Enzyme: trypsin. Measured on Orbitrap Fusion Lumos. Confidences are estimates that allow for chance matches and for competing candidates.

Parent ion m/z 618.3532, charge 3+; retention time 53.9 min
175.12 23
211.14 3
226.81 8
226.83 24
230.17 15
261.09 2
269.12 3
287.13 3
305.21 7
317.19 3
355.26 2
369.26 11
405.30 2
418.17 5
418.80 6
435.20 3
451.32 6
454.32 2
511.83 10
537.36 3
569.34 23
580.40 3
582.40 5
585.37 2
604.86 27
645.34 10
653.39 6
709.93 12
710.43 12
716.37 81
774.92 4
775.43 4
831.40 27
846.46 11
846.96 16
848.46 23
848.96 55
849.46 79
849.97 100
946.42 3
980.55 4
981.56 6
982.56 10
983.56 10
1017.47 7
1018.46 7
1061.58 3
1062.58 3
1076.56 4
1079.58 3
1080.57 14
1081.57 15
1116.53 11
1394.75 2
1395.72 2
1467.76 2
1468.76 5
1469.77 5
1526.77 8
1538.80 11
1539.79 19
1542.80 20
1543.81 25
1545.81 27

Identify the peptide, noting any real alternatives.
#1 [TMTpro]-K[TMTpro]VADDAPLMER (secure, 99%)

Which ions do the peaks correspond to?
175.12 (y1), 287.13 (y2-NH3), 305.21 (cleaved tag), 369.26 (b1++), 418.17 (y3-NH3), 418.80 (b2++), 435.20 (y3), 454.32 (b3++), 511.83 (b4++), 569.34 (b5++), 604.86 (b6++), 645.34 (y5), 653.39 (b7++), 709.93 (b8++), 710.43 (b8++ iso1), 716.37 (y6), 831.40 (y7), 946.42 (y8), 1017.47 (y9), 1018.46 (y9 iso1), 1116.53 (y10)

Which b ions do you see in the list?
b1, b2, b3, b4, b5, b6, b7 and b8.